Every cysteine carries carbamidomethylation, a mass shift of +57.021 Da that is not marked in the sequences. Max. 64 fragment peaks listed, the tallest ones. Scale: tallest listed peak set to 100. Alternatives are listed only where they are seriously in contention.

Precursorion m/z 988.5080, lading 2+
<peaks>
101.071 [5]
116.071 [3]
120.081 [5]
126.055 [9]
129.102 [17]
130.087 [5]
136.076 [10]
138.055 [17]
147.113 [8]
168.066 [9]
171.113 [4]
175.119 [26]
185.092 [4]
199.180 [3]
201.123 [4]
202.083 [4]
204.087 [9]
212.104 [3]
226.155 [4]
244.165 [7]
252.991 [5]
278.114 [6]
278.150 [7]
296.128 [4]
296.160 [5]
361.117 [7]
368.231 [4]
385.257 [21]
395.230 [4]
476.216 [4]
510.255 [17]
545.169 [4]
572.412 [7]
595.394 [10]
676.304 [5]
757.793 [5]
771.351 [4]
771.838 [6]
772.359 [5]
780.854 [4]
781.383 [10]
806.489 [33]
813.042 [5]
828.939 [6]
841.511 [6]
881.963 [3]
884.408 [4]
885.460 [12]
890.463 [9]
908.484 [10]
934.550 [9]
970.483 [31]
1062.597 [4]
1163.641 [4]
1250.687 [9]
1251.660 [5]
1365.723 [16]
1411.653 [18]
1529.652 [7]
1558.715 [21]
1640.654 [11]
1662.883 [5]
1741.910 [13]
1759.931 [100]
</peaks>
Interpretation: ESPPTVDSTQQPNPLPLR 99%
Chemical formula: C85H138N24O30
Bonds covered: 10 of 17
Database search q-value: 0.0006
Source protein: Pericentriolar material 1 protein (PCM1, Q15154)
Organism: Homo sapiens
Peak identities: {"y1": 175.119, "y3": 385.257, "y5": 595.394, "y7": 806.489, "y8": 934.550, "y9": 1062.597, "y11": 1250.687, "y12": 1365.723, "y15": 1662.883, "y16": 1759.931, "y3-17": 368.231, "y16-18": 1741.910, "b3-18": 296.128, "internal PPT-18": 278.150, "internal PPT": 296.160, "internal PPTV": 395.230, "internal PPTVD": 510.255, "Q immonium": 101.071}

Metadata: The sample was taken from Homo sapiens. Recorded for this sample: strain: HCT116 RAD21-mAID-mClover OsTIR1; material: chromatin-bound protein immunoprecipitate. The peptides result from digestion with trypsin. Tandem mass spectra were obtained on Q Exactive. The peak lists were processed by MaxQuant, which moves fragments of known charge to their 1+ m/z.